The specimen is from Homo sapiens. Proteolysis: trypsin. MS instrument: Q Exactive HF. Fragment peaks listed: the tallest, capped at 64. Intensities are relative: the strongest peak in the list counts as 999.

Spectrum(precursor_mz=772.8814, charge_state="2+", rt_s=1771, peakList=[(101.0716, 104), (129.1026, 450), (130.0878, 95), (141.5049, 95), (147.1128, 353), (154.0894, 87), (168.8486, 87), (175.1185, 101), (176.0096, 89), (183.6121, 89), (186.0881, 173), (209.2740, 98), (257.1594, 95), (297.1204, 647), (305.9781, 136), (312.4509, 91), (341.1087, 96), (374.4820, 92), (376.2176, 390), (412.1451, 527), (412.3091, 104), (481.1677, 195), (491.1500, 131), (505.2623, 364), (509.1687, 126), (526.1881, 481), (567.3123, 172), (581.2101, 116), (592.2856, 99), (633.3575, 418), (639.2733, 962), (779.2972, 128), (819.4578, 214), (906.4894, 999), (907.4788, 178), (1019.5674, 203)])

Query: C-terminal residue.
It is lysine (K).

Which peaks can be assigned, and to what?
y8 at 906.4894, b6 at 639.2733, b3 at 297.1204, b4 at 412.1451, b5 at 526.1881, y1-H2O at 129.1026, y5 at 633.3575, y3 at 376.2176, y4 at 505.2623, y1 at 147.1128, y7 at 819.4578, y9 at 1019.5674, GQ internal at 186.0881, y10²⁺ at 567.3123, Q immonium at 101.0716, y2-H2O at 257.1594, y1-NH3 at 130.0878

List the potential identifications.
(pyro)-QGQDNLSSVKETQK
Estimated confidence: 0.99